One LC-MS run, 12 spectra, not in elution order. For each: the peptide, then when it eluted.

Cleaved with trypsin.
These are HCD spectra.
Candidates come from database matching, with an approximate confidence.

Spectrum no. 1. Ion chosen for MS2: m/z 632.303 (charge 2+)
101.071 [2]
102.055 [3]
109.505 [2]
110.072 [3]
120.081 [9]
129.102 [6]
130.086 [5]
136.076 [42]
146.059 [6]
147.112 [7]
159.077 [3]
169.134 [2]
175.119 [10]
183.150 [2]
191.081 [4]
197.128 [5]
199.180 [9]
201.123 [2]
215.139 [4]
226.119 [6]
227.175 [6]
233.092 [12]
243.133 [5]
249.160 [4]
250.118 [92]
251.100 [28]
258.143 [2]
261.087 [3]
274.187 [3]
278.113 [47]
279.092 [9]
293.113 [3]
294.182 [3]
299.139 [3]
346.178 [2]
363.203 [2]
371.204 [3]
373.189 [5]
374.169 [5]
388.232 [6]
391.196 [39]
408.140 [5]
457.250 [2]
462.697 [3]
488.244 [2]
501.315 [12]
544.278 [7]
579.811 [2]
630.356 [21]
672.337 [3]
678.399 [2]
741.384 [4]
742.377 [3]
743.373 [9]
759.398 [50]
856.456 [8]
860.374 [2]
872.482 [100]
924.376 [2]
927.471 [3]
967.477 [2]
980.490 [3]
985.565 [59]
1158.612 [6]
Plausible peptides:
  DYELAQSYFK (very high, 99%)
Annotated peaks: 101.071 [imm(Q)], 102.055 [imm(E)], 120.081 [imm(F)], 129.102 [y(1)-H2O], 130.086 [y(1)-NH3], 136.076 [imm(Y)], 147.112 [y(1)], 251.100 [a(2)], 261.087 [b(2)-H2O], 294.182 [y(2)], 408.140 [b(3)], 457.250 [y(3)], 544.278 [y(4)], 672.337 [y(5)], 743.373 [y(6)], 856.456 [y(7)]
Eluted at 92.4 min

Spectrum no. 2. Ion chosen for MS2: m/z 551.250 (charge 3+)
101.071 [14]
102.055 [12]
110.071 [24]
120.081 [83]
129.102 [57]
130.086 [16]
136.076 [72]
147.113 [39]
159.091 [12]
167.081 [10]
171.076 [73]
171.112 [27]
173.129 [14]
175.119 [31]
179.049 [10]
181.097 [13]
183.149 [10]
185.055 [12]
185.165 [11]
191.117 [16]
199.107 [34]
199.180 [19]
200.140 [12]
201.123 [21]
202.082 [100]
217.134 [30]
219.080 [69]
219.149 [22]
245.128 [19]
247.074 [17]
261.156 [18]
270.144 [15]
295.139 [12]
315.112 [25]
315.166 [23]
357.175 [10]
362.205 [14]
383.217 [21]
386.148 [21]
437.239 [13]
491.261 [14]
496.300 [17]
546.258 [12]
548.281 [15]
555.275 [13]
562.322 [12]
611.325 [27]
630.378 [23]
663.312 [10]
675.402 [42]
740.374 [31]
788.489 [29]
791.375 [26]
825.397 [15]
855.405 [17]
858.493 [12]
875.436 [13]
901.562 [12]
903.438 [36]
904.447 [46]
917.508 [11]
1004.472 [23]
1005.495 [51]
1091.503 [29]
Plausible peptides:
  DMSNLSTYEDLAHR (very high, 99%)
Annotated peaks: 102.055 [imm(E)], 110.071 [imm(H)], 136.076 [imm(Y)], 175.119 [y(1)], 219.080 [a(2)], 247.074 [b(2)], 315.166 [int. SNL], 383.217 [y(3)], 496.300 [y(4)], 546.258 [y(9)^2], 611.325 [y(5)], 740.374 [y(6)], 903.438 [y(7)], 1004.472 [y(8)], 1091.503 [y(9)]
Eluted at 83.4 min

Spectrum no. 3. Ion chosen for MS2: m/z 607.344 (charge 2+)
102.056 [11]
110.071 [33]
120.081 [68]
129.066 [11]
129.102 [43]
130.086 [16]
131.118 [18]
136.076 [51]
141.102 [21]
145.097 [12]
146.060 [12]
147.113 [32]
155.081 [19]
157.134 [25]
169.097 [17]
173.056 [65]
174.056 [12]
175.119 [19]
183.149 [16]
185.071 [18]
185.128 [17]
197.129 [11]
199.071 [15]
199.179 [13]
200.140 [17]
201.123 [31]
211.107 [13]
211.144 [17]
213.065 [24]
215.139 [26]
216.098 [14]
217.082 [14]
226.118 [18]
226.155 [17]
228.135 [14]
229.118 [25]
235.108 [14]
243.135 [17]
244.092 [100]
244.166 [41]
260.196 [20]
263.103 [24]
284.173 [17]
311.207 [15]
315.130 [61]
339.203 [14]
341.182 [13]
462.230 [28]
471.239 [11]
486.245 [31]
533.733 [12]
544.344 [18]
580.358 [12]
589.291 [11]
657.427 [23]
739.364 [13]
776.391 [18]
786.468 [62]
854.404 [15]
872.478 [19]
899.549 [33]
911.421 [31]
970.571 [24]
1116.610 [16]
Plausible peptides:
  DGAAIEINGLLK (very high, 99%)
Annotated peaks: 102.056 [imm(E)], 129.102 [y(1)-H2O], 130.086 [y(1)-NH3], 147.113 [y(1)], 173.056 [b(2)], 216.098 [a(3)], 244.092 [b(3)], 260.196 [y(2)], 315.130 [b(4)], 544.344 [y(5)], 657.427 [y(6)], 786.468 [y(7)], 899.549 [y(8)]
Eluted at 101.5 min

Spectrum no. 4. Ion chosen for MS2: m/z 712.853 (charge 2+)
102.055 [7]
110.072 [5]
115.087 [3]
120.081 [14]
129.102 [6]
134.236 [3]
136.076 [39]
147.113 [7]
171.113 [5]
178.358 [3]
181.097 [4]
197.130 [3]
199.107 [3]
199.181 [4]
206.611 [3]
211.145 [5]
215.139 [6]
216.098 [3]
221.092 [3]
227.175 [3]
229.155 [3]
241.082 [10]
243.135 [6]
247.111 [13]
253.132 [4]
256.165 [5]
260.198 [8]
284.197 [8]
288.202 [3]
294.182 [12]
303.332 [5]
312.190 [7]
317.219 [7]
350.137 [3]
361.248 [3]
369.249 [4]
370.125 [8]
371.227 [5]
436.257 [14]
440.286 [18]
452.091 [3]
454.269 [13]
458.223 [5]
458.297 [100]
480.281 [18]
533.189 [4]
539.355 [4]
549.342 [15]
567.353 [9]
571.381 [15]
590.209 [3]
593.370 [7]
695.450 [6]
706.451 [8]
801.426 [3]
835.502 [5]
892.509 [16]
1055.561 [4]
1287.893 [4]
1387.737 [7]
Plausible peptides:
  [-17.0265]-QEEYGELIYGLK (very high, 99%)
Annotated peaks: 102.055 [imm(E)], 129.102 [y(1)-H2O], 136.076 [imm(Y)], 147.113 [y(1)], 241.082 [b(2)], 260.198 [y(2)], 317.219 [y(3)], 350.137 [int. EYG], 370.125 [b(3)], 480.281 [y(4)], 533.189 [b(4)], 590.209 [b(5)], 593.370 [y(5)], 706.451 [y(6)], 835.502 [y(7)], 892.509 [y(8)]
Eluted at 122.7 min

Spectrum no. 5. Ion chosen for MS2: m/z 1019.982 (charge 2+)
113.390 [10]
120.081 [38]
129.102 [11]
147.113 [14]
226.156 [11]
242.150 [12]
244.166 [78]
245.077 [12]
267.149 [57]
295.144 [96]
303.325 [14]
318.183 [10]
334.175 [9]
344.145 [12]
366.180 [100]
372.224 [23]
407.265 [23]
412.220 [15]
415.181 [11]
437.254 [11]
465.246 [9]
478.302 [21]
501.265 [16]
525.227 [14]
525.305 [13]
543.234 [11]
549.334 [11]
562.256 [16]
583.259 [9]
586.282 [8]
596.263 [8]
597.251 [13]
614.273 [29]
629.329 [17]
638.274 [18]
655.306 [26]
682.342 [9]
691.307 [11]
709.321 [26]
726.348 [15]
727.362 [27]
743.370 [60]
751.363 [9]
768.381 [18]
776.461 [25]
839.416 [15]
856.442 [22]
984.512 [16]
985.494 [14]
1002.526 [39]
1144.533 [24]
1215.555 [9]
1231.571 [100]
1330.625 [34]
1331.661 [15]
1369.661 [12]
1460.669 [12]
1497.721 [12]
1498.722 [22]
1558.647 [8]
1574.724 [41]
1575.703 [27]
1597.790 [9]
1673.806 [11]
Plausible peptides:
  FFAVDEVSC[+57.0215]QINQEGAPK (very high, 99%)
Annotated peaks: 120.081 [imm(F)], 129.102 [y(1)-H2O], 147.113 [y(1)], 226.156 [y(2)-H2O], 242.150 [int. QI], 244.166 [y(2)], 245.077 [int. DE], 267.149 [a(2)], 295.144 [b(2)], 318.183 [int. FAV], 344.145 [int. VDE], 366.180 [b(3)], 372.224 [y(4)], 415.181 [int. AVDE], 437.254 [a(4)], 465.246 [b(4)], 501.265 [y(5)], 562.256 [b(5)-H2O], 629.329 [y(6)], 691.307 [b(6)-H2O], 709.321 [b(6)], 726.348 [y(7)-NH3], 743.370 [y(7)], 839.416 [y(8)-NH3], 856.442 [y(8)], 984.512 [y(9)], 1144.533 [y(10)], 1231.571 [y(11)], 1330.625 [y(12)], 1574.724 [y(14)], 1673.806 [y(15)]
Eluted at 96.6 min

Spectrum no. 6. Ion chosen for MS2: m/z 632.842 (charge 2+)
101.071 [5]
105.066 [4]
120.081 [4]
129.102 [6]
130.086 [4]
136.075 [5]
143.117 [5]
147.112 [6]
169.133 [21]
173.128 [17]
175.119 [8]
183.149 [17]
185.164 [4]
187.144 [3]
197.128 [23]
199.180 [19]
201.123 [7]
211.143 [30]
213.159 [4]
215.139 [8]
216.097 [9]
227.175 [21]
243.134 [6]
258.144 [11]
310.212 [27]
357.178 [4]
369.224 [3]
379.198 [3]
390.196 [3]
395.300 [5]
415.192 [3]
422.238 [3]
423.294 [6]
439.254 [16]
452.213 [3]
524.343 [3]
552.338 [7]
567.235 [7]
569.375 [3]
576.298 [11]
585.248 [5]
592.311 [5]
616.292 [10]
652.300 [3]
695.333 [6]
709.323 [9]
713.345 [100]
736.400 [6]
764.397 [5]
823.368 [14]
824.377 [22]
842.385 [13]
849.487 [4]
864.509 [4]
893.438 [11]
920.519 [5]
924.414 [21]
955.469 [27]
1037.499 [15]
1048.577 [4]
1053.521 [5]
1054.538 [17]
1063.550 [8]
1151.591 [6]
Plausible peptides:
  LPVLEPPEQDK (very high, 99%)
Annotated peaks: 101.071 [imm(Q)], 129.102 [y(1)-H2O], 130.086 [y(1)-NH3], 147.112 [y(1)], 169.133 [int. PV-CO], 183.149 [a(2)], 185.164 [int. VL-CO], 197.128 [int. PV], 211.143 [b(2)], 213.159 [int. VL], 215.139 [int. LE-CO], 243.134 [int. LE], 310.212 [b(3)], 357.178 [y(6)^2], 390.196 [y(3)], 395.300 [a(4)], 423.294 [b(4)], 439.254 [int. PVLE], 452.213 [int. PPEQ], 524.343 [a(5)], 552.338 [b(5)], 567.235 [int. PPEQD], 576.298 [y(10)^2], 616.292 [y(5)], 695.333 [y(6)-H2O], 713.345 [y(6)], 824.377 [y(7)-H2O], 842.385 [y(7)], 955.469 [y(8)], 1054.538 [y(9)], 1151.591 [y(10)]
Eluted at 74.9 min

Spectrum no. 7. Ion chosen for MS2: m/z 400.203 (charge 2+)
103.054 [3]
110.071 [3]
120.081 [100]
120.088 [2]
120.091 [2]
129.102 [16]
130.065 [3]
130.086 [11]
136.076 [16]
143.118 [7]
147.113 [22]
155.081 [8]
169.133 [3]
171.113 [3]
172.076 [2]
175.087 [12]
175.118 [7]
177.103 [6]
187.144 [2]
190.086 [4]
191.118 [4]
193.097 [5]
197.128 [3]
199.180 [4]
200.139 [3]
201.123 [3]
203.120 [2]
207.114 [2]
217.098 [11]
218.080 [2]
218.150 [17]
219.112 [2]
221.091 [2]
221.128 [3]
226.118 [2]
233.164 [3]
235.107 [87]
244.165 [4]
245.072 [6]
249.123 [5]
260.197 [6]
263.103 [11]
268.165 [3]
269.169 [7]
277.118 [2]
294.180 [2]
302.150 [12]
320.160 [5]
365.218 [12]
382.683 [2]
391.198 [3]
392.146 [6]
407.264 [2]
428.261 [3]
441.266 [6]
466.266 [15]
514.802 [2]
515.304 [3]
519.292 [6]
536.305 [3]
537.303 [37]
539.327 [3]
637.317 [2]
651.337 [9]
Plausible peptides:
  DFATFAK (very high, 99%)
Annotated peaks: 120.081 [imm(F)], 129.102 [y(1)-H2O], 130.086 [y(1)-NH3], 147.113 [y(1)], 191.118 [int. FA-CO], 200.139 [y(2)-H2O], 201.123 [y(2)-NH3], 218.150 [y(2)], 219.112 [int. FA], 221.128 [int. TF-CO], 235.107 [a(2)], 249.123 [int. TF], 263.103 [b(2)], 302.150 [int. FAT-H2O], 320.160 [int. FAT], 365.218 [y(3)], 391.198 [p-H2O^2], 466.266 [y(4)], 519.292 [y(5)-H2O], 537.303 [y(5)]
Eluted at 68.2 min

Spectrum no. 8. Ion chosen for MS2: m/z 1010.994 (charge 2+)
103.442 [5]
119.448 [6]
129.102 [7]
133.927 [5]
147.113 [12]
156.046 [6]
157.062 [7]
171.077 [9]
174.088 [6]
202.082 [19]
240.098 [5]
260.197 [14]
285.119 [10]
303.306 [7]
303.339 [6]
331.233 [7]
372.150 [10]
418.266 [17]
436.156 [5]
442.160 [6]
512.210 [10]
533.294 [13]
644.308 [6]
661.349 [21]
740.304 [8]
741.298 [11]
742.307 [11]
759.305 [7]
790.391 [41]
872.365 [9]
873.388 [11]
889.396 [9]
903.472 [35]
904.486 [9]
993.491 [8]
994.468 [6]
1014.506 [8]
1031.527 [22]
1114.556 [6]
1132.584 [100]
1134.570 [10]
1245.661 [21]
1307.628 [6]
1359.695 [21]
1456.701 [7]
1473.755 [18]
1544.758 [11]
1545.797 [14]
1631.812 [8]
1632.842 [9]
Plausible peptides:
  NSTSSANNITQIEQDSAIK (very high, 99%)
Annotated peaks: 129.102 [y(1)-H2O], 147.113 [y(1)], 174.088 [a(2)], 202.082 [b(2)], 260.197 [y(2)], 285.119 [b(3)-H2O], 331.233 [y(3)], 372.150 [b(4)-H2O], 418.266 [y(4)], 533.294 [y(5)], 661.349 [y(6)], 790.391 [y(7)], 872.365 [b(9)-NH3], 889.396 [b(9)], 903.472 [y(8)], 1014.506 [y(9)-NH3], 1031.527 [y(9)], 1114.556 [y(10)-H2O], 1132.584 [y(10)], 1245.661 [y(11)], 1359.695 [y(12)], 1456.701 [y(13)-NH3], 1473.755 [y(13)], 1631.812 [y(15)]
Eluted at 73.9 min

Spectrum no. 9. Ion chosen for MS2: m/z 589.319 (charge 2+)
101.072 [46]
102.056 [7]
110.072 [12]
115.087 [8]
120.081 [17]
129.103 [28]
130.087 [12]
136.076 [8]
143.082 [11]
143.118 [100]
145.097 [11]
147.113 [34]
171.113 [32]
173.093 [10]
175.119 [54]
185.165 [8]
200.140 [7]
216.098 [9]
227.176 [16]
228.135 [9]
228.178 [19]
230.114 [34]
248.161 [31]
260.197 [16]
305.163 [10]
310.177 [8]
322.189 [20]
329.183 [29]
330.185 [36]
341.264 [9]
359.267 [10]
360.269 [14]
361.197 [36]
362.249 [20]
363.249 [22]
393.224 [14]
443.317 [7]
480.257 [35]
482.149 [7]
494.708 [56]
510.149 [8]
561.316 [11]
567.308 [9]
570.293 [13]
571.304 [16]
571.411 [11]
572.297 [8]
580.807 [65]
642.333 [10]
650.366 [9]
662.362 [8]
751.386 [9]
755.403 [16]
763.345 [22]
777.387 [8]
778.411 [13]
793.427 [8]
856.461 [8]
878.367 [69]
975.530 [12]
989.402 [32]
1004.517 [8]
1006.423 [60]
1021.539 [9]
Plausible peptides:
  RVEQIETFR (very high, 99%)
Annotated peaks: 101.072 [imm(Q)], 102.056 [imm(E)], 120.081 [imm(F)], 175.119 [y(1)], 228.178 [a(2)], 305.163 [y(2)-NH3], 322.189 [y(2)], 580.807 [p-NH3^2], 755.403 [b(6)], 793.427 [y(6)], 856.461 [b(7)], 1004.517 [y(8)-NH3], 1021.539 [y(8)]
Eluted at 47.8 min

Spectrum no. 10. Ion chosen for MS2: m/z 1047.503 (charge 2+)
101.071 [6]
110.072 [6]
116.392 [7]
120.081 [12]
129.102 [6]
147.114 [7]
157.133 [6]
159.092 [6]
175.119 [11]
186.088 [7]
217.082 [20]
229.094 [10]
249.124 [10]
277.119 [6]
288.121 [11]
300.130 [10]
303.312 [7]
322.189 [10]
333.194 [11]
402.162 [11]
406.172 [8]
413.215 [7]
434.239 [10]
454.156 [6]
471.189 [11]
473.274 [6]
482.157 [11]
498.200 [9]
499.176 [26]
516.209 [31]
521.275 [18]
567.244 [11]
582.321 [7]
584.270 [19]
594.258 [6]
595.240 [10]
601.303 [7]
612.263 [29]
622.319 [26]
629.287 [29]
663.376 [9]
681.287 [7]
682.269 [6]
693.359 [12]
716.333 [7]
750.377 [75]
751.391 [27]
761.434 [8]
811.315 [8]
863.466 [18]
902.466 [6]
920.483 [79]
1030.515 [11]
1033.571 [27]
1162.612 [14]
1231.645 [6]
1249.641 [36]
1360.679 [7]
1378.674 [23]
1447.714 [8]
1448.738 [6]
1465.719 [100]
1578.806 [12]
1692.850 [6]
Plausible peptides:
  TDANNISESEIGIGATSTWK (very high, 99%)
Annotated peaks: 129.102 [y(1)-H2O], 147.114 [y(1)], 159.092 [imm(W)], 186.088 [int. AN], 217.082 [b(2)], 229.094 [int. NN], 288.121 [b(3)], 300.130 [int. ANN], 333.194 [y(2)], 402.162 [b(4)], 413.215 [int. ANNI], 434.239 [y(3)], 498.200 [b(5)-H2O], 499.176 [b(5)-NH3], 516.209 [b(5)], 521.275 [y(4)], 612.263 [b(6)-NH3], 622.319 [y(5)], 629.287 [b(6)], 693.359 [y(6)], 716.333 [b(7)], 750.377 [y(7)], 863.466 [y(8)], 902.466 [y(9)-H2O], 920.483 [y(9)], 1033.571 [y(10)], 1162.612 [y(11)], 1231.645 [y(12)-H2O], 1249.641 [y(12)], 1360.679 [y(13)-H2O], 1378.674 [y(13)], 1447.714 [y(14)-H2O], 1465.719 [y(14)], 1578.806 [y(15)], 1692.850 [y(16)]
Eluted at 92.7 min

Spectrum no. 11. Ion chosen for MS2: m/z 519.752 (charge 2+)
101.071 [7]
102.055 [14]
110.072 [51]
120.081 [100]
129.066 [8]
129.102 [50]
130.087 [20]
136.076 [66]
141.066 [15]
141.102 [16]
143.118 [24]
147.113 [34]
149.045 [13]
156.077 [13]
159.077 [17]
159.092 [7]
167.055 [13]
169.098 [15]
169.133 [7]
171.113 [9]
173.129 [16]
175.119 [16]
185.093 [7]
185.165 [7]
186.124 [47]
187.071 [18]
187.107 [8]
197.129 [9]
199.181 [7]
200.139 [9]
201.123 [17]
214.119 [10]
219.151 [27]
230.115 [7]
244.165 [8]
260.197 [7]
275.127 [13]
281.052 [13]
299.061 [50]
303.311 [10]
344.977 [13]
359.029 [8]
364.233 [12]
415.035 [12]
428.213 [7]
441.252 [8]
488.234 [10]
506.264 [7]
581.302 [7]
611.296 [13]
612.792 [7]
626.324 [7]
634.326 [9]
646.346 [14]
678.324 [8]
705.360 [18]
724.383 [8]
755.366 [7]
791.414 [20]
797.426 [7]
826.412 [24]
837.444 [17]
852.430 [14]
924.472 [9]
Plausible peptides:
  GEFAQDLMK (very high, 98%)
Annotated peaks: 101.071 [imm(Q)], 102.055 [imm(E)], 120.081 [imm(F)], 129.102 [y(1)-H2O], 130.087 [y(1)-NH3], 147.113 [y(1)], 159.077 [a(2)], 187.071 [b(2)], 428.213 [int. AQDL], 506.264 [y(4)], 634.326 [y(5)], 705.360 [y(6)], 852.430 [y(7)]
Eluted at 71.2 min

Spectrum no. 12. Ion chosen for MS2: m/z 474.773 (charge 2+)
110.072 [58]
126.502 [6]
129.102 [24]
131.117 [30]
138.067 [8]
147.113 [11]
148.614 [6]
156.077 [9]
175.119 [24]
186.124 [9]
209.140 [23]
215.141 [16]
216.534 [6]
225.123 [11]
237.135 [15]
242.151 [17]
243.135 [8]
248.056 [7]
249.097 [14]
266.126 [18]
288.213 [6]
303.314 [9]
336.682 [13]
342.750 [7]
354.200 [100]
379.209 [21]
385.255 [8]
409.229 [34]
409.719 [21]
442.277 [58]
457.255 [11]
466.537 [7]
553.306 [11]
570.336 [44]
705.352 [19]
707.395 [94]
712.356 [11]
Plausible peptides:
  LQHQGPLR (very high, 99%)
Annotated peaks: 110.072 [imm(H)], 175.119 [y(1)], 225.123 [b(2)-NH3], 242.151 [b(2)], 266.126 [int. QH], 354.200 [y(6)^2], 379.209 [b(3)], 385.255 [y(3)], 409.719 [y(7)-NH3^2], 442.277 [y(4)], 553.306 [y(5)-NH3], 570.336 [y(5)], 707.395 [y(6)]
Eluted at 25.4 min